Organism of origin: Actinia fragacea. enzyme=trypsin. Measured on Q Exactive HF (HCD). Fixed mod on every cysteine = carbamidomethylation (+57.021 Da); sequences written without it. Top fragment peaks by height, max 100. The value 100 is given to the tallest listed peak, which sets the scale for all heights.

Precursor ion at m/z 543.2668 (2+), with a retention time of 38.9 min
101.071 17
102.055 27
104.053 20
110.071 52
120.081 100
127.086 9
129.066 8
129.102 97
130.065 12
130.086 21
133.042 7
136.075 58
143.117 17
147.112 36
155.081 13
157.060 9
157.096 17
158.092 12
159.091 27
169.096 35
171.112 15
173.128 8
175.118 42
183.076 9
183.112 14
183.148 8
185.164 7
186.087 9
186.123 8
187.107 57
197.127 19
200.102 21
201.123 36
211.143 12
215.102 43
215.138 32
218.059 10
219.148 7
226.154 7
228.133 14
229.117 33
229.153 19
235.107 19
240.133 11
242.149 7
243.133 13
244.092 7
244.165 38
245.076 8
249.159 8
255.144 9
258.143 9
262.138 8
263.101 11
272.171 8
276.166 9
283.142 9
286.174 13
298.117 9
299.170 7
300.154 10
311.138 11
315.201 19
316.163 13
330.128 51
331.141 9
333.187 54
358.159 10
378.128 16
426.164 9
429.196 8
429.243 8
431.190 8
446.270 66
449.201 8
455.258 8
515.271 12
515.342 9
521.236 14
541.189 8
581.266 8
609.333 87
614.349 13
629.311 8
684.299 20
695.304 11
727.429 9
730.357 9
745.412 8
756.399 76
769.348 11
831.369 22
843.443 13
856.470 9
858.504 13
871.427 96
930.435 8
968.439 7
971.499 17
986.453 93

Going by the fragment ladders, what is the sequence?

With a charge of 2+, the precursor at m/z 543.2668 amounts to 1084.519 Da as a neutral molecule.

From a start of water plus a proton (19.018), the y ions read from the C-terminal end:
y1 175.118: +156.100 = R
y2 276.166: +101.048 = T
y3 333.187: +57.021 = G
y4 446.270: +113.083 = L/I
y5 609.333: +163.063 = Y
y6 756.399: +147.066 = F
y7 871.427: +115.028 = D
y8 986.453: +115.026 = D
Subtracting the last y ion from MH+: 99.07 = V

b series, read from the N-terminus, starting from a proton (1.007):
b2 215.102: +214.095 = a gap that could be D + V
b3 330.128: +115.026 = D

We match the spectrum to VDDFYIGTR, calculated mass 1084.519 Da. Note that the steps do not separate L from I.

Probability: 0.99
Identified fragments:
m/z 120.08: imm(F)
m/z 136.08: imm(Y)
m/z 143.12: internal-IG-CO
m/z 158.09: y(1)-NH3
m/z 171.11: internal-IG
m/z 175.12: y(1)
m/z 187.11: a(2)
m/z 215.10: b(2)
m/z 235.11: internal-DF-CO
m/z 263.10: internal-DF
m/z 276.17: y(2)
m/z 283.14: internal-FY-CO
m/z 311.14: internal-FY
m/z 316.16: y(3)-NH3
m/z 330.13: b(3)
m/z 333.19: y(3)
m/z 378.13: internal-DDF
m/z 426.16: internal-DFY
m/z 429.24: y(4)-NH3
m/z 446.27: y(4)
m/z 541.19: internal-DDFY
m/z 609.33: y(5)
m/z 756.40: y(6)
m/z 871.43: y(7)
m/z 968.44: y(8)-H2O
m/z 986.45: y(8)